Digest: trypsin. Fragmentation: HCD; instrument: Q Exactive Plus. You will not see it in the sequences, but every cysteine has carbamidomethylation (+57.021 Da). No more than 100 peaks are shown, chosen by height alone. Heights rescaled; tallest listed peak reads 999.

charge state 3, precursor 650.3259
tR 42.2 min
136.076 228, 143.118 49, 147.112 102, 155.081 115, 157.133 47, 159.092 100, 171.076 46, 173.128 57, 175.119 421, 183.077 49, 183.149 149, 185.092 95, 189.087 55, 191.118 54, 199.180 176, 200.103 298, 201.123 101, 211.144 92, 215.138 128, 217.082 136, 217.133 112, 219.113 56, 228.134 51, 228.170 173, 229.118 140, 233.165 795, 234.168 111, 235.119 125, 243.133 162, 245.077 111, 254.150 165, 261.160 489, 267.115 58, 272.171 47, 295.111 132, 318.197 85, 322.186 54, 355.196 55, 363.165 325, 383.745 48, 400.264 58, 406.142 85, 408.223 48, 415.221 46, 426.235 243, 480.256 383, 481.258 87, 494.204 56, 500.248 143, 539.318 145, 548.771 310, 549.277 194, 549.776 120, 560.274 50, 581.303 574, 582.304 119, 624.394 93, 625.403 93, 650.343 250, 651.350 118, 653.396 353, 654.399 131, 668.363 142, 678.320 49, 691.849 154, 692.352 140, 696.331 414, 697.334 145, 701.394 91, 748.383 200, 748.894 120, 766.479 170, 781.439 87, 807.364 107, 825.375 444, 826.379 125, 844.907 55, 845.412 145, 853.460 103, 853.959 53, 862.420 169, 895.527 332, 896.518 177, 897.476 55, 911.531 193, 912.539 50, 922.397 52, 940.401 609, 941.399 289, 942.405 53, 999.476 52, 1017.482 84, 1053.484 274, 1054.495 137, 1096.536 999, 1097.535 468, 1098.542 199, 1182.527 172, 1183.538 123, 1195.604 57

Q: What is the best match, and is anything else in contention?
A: IFAQYMVPHNLETTER (prob. 99%)

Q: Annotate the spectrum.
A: 175.119 [y1], 748.383 [y6], 862.420 [y7], 999.476 [y8], 500.248 [y8(2+)], 1096.536 [y9], 548.771 [y9(2+)], 1195.604 [y10], 844.907 [y14(2+)], 261.160 [b2], 233.165 [a2], 363.165 [int AQY], 494.204 [int AQYM], 136.076 [Y immonium], 234.168 [a2 iso1], 549.277 [y9(2+) iso1], 549.776 [y9(2+) iso2], 1097.535 [y9 iso1], 1098.542 [y9 iso2]

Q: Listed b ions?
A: b2.

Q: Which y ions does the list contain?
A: y1, y6, y7, y8, y9, y10 and y14.

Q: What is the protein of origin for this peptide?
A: Sister chromatid cohesion protein PDS5 homolog B (PDS5B, Q9NTI5), residues 458 to 473.

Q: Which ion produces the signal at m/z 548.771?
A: m/z 548.771 corresponds to y9(2+), i.e. the last 9 residues (PHNLETTER), charge 2+.